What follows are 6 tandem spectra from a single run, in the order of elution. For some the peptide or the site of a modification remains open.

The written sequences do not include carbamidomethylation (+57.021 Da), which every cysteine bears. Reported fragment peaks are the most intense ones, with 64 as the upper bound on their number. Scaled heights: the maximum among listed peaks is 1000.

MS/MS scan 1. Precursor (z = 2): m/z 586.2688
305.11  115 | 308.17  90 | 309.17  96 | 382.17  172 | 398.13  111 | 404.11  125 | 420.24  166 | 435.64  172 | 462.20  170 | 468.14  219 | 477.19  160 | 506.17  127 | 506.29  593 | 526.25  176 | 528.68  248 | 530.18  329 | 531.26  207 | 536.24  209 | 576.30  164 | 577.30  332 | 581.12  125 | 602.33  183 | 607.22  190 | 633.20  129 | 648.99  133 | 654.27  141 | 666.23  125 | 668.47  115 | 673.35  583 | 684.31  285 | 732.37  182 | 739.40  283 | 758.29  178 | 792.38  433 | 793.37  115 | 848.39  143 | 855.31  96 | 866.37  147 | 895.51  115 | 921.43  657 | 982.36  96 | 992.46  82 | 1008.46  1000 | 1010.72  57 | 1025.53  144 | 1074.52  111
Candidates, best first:
#1 YSEGNDPYVK | fairly confident
Modified residues: none
Peak assignments: [(666.23, "b6"), (792.38, "y7"), (921.43, "y8"), (1008.46, "y9")]

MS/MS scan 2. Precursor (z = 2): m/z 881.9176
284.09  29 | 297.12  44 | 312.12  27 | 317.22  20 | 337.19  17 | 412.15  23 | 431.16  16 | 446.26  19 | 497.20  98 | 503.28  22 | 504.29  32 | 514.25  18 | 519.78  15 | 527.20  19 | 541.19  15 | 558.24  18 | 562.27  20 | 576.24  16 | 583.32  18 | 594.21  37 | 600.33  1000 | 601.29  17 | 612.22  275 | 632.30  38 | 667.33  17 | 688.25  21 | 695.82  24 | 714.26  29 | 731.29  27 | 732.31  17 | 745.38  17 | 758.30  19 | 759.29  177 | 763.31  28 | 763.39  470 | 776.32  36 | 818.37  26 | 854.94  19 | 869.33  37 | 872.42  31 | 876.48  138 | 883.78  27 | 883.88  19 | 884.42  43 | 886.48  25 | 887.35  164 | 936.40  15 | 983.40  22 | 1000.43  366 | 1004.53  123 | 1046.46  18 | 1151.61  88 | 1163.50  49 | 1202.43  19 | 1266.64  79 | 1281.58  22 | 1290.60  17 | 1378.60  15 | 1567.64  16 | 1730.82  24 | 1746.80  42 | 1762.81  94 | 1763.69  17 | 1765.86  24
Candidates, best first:
#1 QFDQGVDDLNQQVEK | tentative
Peak assignments: [(503.28, "y4"), (576.24, "b5"), (745.38, "y6"), (887.35, "b8-H2O"), (1000.43, "b9-H2O")]

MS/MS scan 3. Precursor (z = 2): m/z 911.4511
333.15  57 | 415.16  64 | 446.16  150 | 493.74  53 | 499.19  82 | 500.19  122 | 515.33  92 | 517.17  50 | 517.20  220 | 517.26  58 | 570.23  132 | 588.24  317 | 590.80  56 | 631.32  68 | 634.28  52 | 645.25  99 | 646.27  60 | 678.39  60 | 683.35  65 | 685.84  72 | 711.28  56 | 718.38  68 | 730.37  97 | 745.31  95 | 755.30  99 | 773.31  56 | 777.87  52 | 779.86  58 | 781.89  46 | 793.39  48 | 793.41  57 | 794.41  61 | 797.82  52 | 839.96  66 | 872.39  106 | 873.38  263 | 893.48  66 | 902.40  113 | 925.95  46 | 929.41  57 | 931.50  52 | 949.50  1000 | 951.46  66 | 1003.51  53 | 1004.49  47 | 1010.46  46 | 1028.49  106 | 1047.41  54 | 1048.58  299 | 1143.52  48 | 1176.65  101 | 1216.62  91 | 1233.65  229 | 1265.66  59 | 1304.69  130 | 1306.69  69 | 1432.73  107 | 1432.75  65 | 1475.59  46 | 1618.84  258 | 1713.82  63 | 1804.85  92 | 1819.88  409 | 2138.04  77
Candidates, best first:
#1 DSWGAAGQVGVDYLINR as its M+1 isotope | fairly confident
Modified residues: none
Peak assignments: [(446.16, "b4"), (499.19, "b5-H2O"), (500.19, "b5-H2O isotope"), (515.33, "y4"), (517.20, "b5"), (570.23, "b6-H2O"), (588.24, "b6"), (645.25, "b7"), (678.39, "y5"), (755.30, "b8-H2O"), (773.31, "b8"), (793.41, "y6"), (794.41, "y6 isotope"), (872.39, "b9"), (873.38, "b9 isotope"), (929.41, "b10"), (931.50, "y8-H2O"), (949.50, "y8"), (1010.46, "b11-H2O"), (1028.49, "b11"), (1048.58, "y9"), (1143.52, "b12"), (1176.65, "y10"), (1216.62, "y11-NH3"), (1233.65, "y11"), (1304.69, "y12"), (1432.75, "y14"), (1618.84, "y15")]

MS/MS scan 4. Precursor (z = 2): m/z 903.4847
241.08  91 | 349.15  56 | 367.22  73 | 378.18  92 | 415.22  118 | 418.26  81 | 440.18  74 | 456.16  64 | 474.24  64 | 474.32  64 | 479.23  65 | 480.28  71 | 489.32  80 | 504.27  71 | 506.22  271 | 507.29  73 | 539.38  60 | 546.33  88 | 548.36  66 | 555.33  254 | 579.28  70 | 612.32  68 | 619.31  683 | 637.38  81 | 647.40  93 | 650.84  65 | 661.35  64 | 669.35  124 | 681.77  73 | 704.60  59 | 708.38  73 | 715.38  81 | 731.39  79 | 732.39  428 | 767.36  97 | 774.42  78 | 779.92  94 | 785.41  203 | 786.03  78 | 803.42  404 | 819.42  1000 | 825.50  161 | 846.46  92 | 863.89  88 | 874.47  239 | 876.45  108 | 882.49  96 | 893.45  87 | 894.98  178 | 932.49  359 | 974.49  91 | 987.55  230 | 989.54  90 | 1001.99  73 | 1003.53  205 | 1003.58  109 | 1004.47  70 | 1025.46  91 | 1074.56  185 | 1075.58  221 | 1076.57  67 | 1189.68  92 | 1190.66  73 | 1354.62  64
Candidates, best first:
#1 TFQEILAALGTGDALASK | fairly confident
Modified residues: none
Peak assignments: [(418.26, "y4"), (506.22, "b4"), (619.31, "b5"), (661.35, "y7"), (732.39, "b6"), (785.41, "b7-H2O"), (803.42, "b7"), (819.42, "y9"), (874.47, "b8"), (894.98, "parent-NH3^2+"), (932.49, "y10"), (987.55, "b9"), (1003.53, "y11"), (1074.56, "y12")]

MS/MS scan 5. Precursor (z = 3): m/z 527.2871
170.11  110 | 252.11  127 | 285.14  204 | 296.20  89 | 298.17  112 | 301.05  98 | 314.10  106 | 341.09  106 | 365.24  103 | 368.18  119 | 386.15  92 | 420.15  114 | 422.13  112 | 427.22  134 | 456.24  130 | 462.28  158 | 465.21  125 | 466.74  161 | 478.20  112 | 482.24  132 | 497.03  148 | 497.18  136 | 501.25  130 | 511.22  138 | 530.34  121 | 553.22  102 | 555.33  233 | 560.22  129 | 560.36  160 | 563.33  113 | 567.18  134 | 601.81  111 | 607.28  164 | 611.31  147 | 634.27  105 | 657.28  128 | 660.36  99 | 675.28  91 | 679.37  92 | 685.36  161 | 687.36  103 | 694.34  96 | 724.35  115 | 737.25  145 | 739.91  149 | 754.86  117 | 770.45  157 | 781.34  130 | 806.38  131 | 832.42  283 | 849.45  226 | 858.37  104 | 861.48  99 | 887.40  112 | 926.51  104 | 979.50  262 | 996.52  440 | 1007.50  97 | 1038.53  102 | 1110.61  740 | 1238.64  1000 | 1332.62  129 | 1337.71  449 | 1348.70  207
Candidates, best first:
#1 ELVELFFEEIRR | fairly confident
Modified residues: none
Peak assignments: [(555.33, "y4-H2O"), (611.31, "y9-NH3^2+"), (685.36, "y5-NH3"), (832.42, "y6-NH3"), (849.45, "y6"), (979.50, "y7-NH3"), (996.52, "y7"), (1007.50, "b8"), (1238.64, "y9"), (1337.71, "y10")]

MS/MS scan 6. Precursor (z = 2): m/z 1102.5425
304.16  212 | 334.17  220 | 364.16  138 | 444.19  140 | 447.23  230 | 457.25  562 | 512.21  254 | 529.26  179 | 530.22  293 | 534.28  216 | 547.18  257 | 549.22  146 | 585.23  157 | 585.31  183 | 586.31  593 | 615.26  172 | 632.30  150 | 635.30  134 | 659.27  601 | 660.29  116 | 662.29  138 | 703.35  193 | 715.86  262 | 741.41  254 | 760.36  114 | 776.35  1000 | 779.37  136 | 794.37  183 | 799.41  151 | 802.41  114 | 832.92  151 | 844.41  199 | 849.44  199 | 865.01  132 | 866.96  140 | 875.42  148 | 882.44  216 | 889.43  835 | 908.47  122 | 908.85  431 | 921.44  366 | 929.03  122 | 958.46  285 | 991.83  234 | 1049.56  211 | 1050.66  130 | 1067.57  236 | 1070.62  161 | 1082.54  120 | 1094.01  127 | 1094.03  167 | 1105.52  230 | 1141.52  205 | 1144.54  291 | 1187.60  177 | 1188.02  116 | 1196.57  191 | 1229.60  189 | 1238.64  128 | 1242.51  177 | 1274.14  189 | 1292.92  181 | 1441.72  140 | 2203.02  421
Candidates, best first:
#1 [Gln->pyro-Glu]-QSPFSFVLSFNPADVQPNAR | fairly confident
Modified residues: cyclisation to pyroglutamate on the N-terminus
Peak assignments: [(334.17, "int(SFV)"), (457.25, "y4"), (512.21, "b5-H2O"), (530.22, "b5"), (585.31, "y5"), (659.27, "b6-H2O"), (776.35, "b7"), (799.41, "y7"), (889.43, "b8"), (958.46, "b9-H2O"), (1094.03, "parent-NH3^2+"), (1105.52, "b10-H2O")]

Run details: Organism of origin: Escherichia coli. Tryptic digest of Escherichia coli proteins was fractionated by strong cation exchange (SCX) StageTips and measured on a trapped ion mobility instrument. The data serve to test a model that predicts peptide collision cross section (CCS) values. Sample conditions: run type: fraction series; extract: tryptic digest, SCX StageTip fractionation; fraction: SCX fraction 2. Peptides were generated by digestion with trypsin. Tandem mass spectra were obtained on timsTOF Pro.